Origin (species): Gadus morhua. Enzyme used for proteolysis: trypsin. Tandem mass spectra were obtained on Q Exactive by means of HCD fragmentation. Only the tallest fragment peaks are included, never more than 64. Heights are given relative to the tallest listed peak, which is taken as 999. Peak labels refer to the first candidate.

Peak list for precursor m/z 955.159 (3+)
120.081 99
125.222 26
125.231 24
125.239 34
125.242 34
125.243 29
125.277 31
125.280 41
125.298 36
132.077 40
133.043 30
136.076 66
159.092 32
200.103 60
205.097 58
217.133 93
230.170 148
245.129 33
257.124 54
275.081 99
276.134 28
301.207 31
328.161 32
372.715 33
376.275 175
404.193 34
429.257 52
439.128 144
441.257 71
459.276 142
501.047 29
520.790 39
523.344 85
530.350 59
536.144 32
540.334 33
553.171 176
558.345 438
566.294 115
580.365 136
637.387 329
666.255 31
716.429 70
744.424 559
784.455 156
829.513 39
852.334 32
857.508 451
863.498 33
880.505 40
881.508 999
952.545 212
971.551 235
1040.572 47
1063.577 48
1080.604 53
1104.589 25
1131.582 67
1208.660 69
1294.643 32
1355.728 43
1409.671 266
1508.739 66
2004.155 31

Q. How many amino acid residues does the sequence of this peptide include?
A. It has 22 residues.

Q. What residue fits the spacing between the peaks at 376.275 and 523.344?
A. Here the gap is 147.069, a match for phenylalanine (F) with its residue mass of 147.068.

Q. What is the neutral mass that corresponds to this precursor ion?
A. 2862.455 Da [(m/z − 1.00728) × 3].

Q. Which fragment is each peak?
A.
y1 +K[+229.1629] 376.275
y2 +F 523.344
y3 +G 580.365
y4 +G 637.387
y5 +F 784.455
y6 +P 881.508
y6^2+ 441.257
y7 +A 952.545
y8 +Q 1080.604
y10 +GA 1208.660
y11 +F 1355.728
b1 +[+229.1629]-A 301.207
b3 +GT 459.276
b4 +V 558.345
b5 +W 744.424
b6 +I 857.508
b7 +N 971.551
b8 +C[+57.0215] 1131.582
b9 +Y 1294.643
b10 +D 1409.671
b11 +V 1508.739
y8-NH3 1063.577
b4-H2O 540.334
a4 530.350
a5 716.429
a6 829.513
AQ internal 200.103
FG internal 205.097
PF-CO internal 217.133
PF internal 245.129
GAQ internal 257.124
NC[+57.0215] internal 275.081
FGA internal 276.134
GAQA internal 328.161
FGAQ internal 404.193
C[+57.0215]YD internal 439.128
NC[+57.0215]YD internal 553.171
imm F 120.081
imm C(cam) 133.043
imm Y 136.076
imm W 159.092
cleaved tag 230.170

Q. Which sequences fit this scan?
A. [+229.1629]-AGTVWINC[+57.0215]YDVFGAQAPFGGFK[+229.1629] 99%